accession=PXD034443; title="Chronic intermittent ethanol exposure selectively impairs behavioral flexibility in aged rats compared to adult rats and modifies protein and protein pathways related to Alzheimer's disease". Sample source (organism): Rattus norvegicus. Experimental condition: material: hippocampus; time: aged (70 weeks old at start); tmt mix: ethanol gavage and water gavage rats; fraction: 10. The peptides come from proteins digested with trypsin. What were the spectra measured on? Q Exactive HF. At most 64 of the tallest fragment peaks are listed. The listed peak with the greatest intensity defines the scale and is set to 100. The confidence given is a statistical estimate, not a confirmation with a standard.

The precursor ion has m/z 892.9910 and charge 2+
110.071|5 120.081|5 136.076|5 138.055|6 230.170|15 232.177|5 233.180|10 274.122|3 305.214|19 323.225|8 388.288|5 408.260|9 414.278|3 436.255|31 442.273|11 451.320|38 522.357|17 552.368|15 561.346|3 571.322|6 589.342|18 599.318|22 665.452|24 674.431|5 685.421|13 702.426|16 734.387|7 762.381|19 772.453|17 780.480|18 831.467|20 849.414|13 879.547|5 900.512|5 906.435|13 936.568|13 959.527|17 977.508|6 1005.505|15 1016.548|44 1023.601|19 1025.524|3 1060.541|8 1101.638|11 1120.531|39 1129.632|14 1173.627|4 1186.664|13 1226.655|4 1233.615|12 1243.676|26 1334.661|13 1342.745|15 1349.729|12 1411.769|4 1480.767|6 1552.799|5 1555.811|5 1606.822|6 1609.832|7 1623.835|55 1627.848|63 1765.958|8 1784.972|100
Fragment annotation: 136.08 is imm(Y), 305.21 is cleaved tag, 408.26 is a1, 436.26 is b1, 451.32 is y1, 552.37 is y2, 571.32 is a2, 599.32 is b2, 665.45 is y3, 734.39 is a3, 762.38 is b3, 780.48 is y4, 849.41 is b4, 879.55 is y5, 906.44 is b5, 936.57 is y6, 977.51 is a6, 1005.51 is b6, 1023.60 is y7, 1120.53 is b7, 1186.66 is y8, 1233.62 is b8, 1334.66 is b9, 1349.73 is y9, 1784.97 is p
Top candidate: [TMTpro]-MYYSGVDLTK[TMTpro]
Certainty: 99%
Modified residues: a TMTpro tag on the N-terminus and a TMTpro tag on K10
Formula: C69[13C]14H131N13[15N]4O23S
Intensity explained: 50%
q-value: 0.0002